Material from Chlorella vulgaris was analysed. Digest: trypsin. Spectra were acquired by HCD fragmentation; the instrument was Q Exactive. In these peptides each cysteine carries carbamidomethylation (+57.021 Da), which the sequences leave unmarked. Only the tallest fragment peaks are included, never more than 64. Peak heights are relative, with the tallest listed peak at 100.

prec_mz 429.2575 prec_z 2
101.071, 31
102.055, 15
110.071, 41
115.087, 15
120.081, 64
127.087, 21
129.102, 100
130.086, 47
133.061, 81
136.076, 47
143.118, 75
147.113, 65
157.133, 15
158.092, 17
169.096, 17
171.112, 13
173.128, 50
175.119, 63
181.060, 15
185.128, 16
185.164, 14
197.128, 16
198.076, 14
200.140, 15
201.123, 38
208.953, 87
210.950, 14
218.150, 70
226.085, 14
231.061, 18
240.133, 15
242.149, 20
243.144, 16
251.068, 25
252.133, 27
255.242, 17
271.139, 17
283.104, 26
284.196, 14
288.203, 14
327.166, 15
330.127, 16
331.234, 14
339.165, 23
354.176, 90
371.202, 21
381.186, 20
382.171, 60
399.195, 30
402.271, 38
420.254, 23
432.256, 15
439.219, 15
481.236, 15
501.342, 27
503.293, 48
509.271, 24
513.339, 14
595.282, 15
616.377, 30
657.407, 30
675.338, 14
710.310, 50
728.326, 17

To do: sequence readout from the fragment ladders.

Given a precursor m/z of 429.2575 and a charge of 2+, the neutral mass equals 856.500 Da.

y fragments, read from the C-terminus, starting with one water and one proton (19.018):
y1 147.113: +128.095 = K
y2 218.150: +71.037 = A
y3 331.234: +113.084 = L/I
y4 402.271: +71.037 = A
y5 501.342: +99.071 = V
Step from the final y ion to the whole peptide (MH+): 356.17 = a gap that this step does not resolve

The steps fix {356.17}VALAK, where a mass stands for residues that they leave open. L is written for L/I.

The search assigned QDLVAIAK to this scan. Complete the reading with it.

QDL accounts for the 356.17 gap (calc. 356.170).
Its calculated mass is 856.502 Da, and the precursor gives 856.500.

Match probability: 99%
Ion assignments:
129.10	y1-H2O
218.15	y2
147.11	y1
130.09	y1-NH3
402.27	y4
201.12	y2-NH3
101.07	a1
501.34	y5
509.27	b5-H2O
420.25	precursor-H2O++
339.17	b3-H2O
200.14	y2-H2O
439.22	b4-NH3
284.20	int LVA
331.23	y3
226.09	b2-H2O